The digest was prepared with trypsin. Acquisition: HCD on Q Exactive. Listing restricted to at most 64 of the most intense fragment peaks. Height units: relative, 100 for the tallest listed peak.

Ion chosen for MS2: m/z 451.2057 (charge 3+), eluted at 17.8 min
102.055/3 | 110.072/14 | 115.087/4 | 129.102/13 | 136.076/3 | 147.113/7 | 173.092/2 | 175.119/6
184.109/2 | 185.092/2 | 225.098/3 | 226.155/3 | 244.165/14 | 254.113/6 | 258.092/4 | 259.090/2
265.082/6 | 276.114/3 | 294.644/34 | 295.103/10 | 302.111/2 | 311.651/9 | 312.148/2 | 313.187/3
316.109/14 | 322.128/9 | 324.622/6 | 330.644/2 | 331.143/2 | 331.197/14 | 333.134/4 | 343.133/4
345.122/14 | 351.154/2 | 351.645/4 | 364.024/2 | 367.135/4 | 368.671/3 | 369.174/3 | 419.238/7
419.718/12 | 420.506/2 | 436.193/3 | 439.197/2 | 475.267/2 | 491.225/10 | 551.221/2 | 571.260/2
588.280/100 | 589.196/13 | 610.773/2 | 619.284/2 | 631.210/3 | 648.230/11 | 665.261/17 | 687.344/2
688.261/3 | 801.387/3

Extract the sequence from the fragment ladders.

With m/z 451.2057 and charge 3+, the precursor has a neutral mass of 1350.595 Da.

The y series is read from the C-terminus and starts from water plus a proton (19.018):
y1 147.113: +128.095 = K
y2 244.165: +97.052 = P
y3 331.197: +87.032 = S
y4 491.225: +160.028 = C(+57.02)
y5 588.280: +97.055 = P
y6 687.344: +99.064 = V
y7 801.387: +114.043 = N
From the final y ion to the full peptide (MH+): 550.22 = an open gap

Starting from a proton (1.007), the b series reads from the N-terminus:
b 436.193: +435.186 = an open gap
b 551.221: +115.028 = a mass that would fit D
b 665.261: +114.040 = N

These singly charged ions give only part of the sequence: [435.186][115.028]NVPC[Carbamidomethyl]SPK.

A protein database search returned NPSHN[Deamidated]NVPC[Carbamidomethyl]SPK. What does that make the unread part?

- NPSH: calculated 435.187, observed 435.186
- N[Deamidated]: calculated 115.027, observed 115.028
The whole peptide comes to 1350.599 Da, against 1350.595 measured.

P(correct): 90%
Annotation: 147.113 -> y1 | 244.165 -> y2 | 331.197 -> y3 | 491.225 -> y4 | 588.280 -> y5 | 294.644 -> y5²⁺ | 687.344 -> y6 | 801.387 -> y7 | 619.284 -> y11²⁺ | 436.193 -> b4 | 551.221 -> b5 | 276.114 -> b5²⁺ | 665.261 -> b6 | 333.134 -> b6²⁺ | 129.102 -> y1-H2O | 226.155 -> y2-H2O | 313.187 -> y3-H2O | 571.260 -> y5-NH3 | 610.773 -> y11-NH3²⁺ | 648.230 -> b6-NH3 | 324.622 -> b6-NH3²⁺ | 184.109 -> a2 | 185.092 -> internal-PS | 225.098 -> internal-SH | 258.092 -> internal-PC[Carbamidomethyl] | 345.122 -> internal-PC[Carbamidomethyl]S | 367.135 -> internal-HN[Deamidated]N | 110.072 -> H immonium